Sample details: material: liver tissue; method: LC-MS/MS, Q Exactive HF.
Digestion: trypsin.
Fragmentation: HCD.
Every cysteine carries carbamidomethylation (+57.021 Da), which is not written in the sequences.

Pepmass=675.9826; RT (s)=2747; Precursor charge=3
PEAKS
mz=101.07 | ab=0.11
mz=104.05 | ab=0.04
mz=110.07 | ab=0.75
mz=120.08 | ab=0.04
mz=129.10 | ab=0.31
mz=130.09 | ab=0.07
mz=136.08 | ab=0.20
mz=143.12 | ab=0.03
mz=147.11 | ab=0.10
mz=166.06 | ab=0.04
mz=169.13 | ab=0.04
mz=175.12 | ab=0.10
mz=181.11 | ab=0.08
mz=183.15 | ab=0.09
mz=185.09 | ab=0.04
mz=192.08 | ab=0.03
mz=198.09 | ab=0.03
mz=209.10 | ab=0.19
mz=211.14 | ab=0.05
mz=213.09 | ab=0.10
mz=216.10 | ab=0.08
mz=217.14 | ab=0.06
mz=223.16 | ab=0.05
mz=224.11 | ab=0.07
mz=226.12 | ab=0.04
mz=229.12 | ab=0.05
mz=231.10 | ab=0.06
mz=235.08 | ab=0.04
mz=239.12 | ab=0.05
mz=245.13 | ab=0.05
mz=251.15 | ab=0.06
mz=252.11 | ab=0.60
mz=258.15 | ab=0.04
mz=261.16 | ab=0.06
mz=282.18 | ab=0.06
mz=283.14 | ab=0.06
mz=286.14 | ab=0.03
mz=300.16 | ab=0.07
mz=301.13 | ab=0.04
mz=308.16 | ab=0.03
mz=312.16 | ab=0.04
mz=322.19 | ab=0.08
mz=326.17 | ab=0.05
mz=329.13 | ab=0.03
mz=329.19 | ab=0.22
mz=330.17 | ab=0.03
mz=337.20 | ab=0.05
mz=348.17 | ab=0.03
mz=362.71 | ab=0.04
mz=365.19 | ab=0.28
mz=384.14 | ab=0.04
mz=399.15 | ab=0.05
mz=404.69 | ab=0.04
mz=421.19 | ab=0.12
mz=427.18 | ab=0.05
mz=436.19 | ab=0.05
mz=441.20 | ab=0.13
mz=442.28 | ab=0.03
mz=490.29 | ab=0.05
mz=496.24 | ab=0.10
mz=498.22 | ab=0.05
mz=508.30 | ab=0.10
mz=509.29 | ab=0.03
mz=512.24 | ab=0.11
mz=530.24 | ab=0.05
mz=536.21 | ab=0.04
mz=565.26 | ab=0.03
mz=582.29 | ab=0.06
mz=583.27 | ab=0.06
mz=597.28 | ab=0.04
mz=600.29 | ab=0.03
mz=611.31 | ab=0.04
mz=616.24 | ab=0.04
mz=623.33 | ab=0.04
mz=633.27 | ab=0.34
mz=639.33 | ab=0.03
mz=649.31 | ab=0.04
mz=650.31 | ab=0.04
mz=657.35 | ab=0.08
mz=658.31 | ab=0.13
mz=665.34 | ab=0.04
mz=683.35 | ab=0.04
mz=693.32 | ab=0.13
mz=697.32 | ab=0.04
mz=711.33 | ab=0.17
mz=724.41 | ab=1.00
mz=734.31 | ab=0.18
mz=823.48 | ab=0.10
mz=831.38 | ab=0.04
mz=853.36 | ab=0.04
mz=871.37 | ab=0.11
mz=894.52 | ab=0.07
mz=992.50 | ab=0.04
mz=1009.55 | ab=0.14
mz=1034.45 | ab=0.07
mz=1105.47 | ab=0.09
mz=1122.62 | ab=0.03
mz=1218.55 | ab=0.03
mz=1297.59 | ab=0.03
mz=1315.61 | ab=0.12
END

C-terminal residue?
Lysine (K).

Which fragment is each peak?
147.11 y1 +K
261.16 y2 +N
421.19 y3 +C
536.21 y4 +D
633.27 y5 +P
734.31 y6 +T
871.37 y7 +H
436.19 y7(2+)
1034.45 y8 +Y
1105.47 y9 +A
1218.55 y10 +L
1315.61 y11 +P
658.31 y11(2+)
831.38 y14(2+) +MSQ
252.11 b2 +(carb)-AH
365.19 b3 +L
496.24 b4 +M
583.27 b5 +S
711.33 b6 +Q
404.69 b7(2+) +P
992.50 b9 +LA
129.10 y1-18
130.09 y1-17
616.24 y5-17
853.36 y7-18
427.18 y7-18(2+)
1297.59 y11-18
649.31 y11-18(2+)
565.26 b5-18
693.32 b6-18
224.11 a2
337.20 a3
183.15 internal PL-28
185.09 internal PD-28
198.09 internal SQ-18
211.14 internal PL
213.09 internal PD
216.10 internal SQ
217.14 internal LM-28
223.16 internal HL-28
226.12 internal QP
239.12 internal HT
245.13 internal LM
251.15 internal HL
282.18 internal PLA
301.13 internal YH
683.35 internal PLAYHT
101.07 immonium Q
104.05 immonium M
110.07 immonium H
136.08 immonium Y

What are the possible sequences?
(carb)-AHLMSQPLAYHTPDCNK (0.99)